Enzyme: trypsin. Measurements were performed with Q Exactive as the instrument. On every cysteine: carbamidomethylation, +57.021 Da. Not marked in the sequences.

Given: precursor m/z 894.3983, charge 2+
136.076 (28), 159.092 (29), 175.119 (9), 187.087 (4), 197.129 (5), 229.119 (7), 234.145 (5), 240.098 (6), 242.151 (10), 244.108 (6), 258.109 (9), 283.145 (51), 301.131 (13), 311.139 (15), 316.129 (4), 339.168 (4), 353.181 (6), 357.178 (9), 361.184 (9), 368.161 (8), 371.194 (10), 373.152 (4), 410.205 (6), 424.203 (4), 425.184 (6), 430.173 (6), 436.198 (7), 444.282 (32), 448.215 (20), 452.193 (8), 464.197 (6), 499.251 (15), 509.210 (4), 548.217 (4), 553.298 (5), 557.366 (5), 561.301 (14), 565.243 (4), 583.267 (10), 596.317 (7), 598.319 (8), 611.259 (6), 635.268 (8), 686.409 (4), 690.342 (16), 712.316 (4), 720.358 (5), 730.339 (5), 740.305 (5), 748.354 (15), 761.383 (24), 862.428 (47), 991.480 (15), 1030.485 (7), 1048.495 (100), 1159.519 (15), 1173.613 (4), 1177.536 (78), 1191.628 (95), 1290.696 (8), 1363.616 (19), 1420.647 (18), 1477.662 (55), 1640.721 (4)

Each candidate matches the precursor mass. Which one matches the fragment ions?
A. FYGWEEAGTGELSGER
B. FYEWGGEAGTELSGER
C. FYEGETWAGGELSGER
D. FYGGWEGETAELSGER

D, sequence FYGGWEGETAELSGER.

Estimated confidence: 99%
Annotated peaks: {"1048.495": "y10", "1177.536": "y11", "1477.662": "y14", "283.145": "a2", "862.428": "y8", "159.092": "imm(W)", "136.076": "imm(Y)", "761.383": "y7", "448.215": "y4", "1363.616": "y12", "1420.647": "y13", "690.342": "y6", "991.480": "y9", "1159.519": "y11-H2O", "311.139": "b2", "561.301": "y5", "301.131": "int. GGW", "583.267": "a5", "175.119": "y1", "361.184": "y3", "368.161": "b3", "1030.485": "y10-H2O", "425.184": "b4", "244.108": "int. GW", "611.259": "b5", "464.197": "int. YGGW", "430.173": "int. GGWE", "740.305": "b6", "373.152": "int. GWE", "316.129": "int. WE", "1640.721": "y15"}
Probably mixed in: AAVEQVPTGSYELPLSK, charge 2, m/z 894.97; its peaks: y2 234.145, b3 242.151, b4 371.194, y4 444.282, b5 499.251, y5 557.366, b6 598.319, y6 686.409, y11 1191.628, y12 1290.696